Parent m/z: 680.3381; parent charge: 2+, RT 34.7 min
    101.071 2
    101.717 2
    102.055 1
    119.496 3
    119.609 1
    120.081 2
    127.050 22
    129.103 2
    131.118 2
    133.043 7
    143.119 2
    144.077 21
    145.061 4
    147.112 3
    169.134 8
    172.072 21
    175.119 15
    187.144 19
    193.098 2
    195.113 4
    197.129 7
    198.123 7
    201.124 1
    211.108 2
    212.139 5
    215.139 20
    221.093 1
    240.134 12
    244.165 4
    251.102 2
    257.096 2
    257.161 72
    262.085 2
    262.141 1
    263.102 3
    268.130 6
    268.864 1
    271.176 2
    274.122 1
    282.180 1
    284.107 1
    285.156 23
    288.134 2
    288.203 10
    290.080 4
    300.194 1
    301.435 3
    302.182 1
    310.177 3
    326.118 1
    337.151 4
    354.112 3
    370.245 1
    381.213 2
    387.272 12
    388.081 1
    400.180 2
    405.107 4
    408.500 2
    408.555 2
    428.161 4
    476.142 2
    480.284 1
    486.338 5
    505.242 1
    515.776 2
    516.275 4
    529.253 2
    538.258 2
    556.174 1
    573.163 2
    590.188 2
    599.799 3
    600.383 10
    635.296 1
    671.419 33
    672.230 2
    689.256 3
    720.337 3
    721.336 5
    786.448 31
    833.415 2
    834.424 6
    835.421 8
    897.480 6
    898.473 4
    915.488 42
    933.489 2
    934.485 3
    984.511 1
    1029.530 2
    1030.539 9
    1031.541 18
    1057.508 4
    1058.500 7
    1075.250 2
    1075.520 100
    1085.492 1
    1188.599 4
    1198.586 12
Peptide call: (cam)-NLC(cam)EDANVVLR
Match probability: 75%
Other candidates: something else - 25%
Observed mass: 1358.662 Da
Identified fragments:
- 1075.52: y9+
- 257.16: a2+
- 915.49: y8+
- 671.42: y6+
- 786.45: y7+
- 285.16: b2+
- 172.07: b1+
- 144.08: a1+
- 175.12: y1+
- 387.27: y3+
- 600.38: y5+
- 288.20: y2+
- 133.04: imm(C(cam))
- 1058.50: y9-NH3+
- 268.13: b2-NH3+
- 897.48: y8-H2O+
- 486.34: y4+
- 405.11: int C(cam)ED
- 1057.51: y9-H2O+
- 428.16: b3-NH3+
- 1188.60: y10+
- 290.08: int C(cam)E
- 689.26: b5+
- 672.23: b5-NH3+
- 262.09: int C(cam)E-CO
- 271.18: y2-NH3+
- 529.25: y9-H2O++
- 400.18: int DANV
- 476.14: int C(cam)EDA
- 538.26: y9++
- 274.12: int LC(cam)
- 370.25: y3-NH3+
- 102.06: imm(E)

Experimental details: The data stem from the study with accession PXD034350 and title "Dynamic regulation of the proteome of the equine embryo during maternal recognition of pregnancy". In terms of species, the sample is from Equus caballus. Sample details: material: embryo (conceptus). Digestion was done with trypsin. MS/MS on Q Exactive HF, fragmentation by HCD.